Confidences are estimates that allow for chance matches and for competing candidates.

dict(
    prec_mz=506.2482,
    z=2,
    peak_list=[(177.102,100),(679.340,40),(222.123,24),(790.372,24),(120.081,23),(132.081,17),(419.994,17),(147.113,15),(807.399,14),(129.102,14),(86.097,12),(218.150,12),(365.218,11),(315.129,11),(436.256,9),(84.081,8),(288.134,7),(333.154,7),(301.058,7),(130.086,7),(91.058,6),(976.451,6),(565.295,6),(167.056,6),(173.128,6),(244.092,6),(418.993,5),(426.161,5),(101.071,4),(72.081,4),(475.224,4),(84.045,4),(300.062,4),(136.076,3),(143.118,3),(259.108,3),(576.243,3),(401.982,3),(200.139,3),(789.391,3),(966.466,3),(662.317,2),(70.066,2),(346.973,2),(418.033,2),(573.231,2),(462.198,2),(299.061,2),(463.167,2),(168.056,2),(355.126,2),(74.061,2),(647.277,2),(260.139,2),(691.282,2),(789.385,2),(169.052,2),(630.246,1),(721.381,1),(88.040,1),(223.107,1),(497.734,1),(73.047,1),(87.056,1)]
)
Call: [Carbamidomethyl]-FQNEAFAK (85%)
Molecular formula: C46H66N12O14 | Calculated monoisotopic mass: 1010.4821 Da | Error: -0.3 ppm | Explained intensity: 66% | Cleavages seen: 7 of 7 | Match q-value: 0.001 | Species: Flavobacterium johnsoniae | Precursor neutral mass: 1010.482 Da | Residues the ladder does not order: none
Peak labels: 177.102 (a1), 679.340 (y6), 790.372 (y7-NH3), 120.081 (imm. F), 147.113 (y1), 807.399 (y7), 129.102 (y1-H2O), 218.150 (y2), 365.218 (y3), 315.129 (int NEA), 436.256 (y4), 84.081 (imm. K-NH3), 333.154 (b2), 130.086 (y1-NH3), 565.295 (y5), 244.092 (int NE), 101.071 (imm. Q), 84.045 (imm. E-H2O), 576.243 (b4), 200.139 (y2-H2O), 789.391 (y7-H2O), 662.317 (y6-NH3), 462.198 (int NEAF), 647.277 (b5), 630.246 (b5-NH3), 497.734 (parent-NH3++), 87.056 (imm. N)

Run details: This sample is of Flavobacterium johnsoniae origin. Conditions of this sample: strain: CJ1827 (streptomycin-resistant derivative of ATCC 17061); material: cell lysate; medium: Casitone Yeast Extract (CYE); extract: anti-GFP co-immunoprecipitation after DSSO cross-linking. Digested with trypsin. Note that the instrument was Q Exactive Plus. Where isotope peaks gave a fragment's charge, it was converted to its singly charged m/z.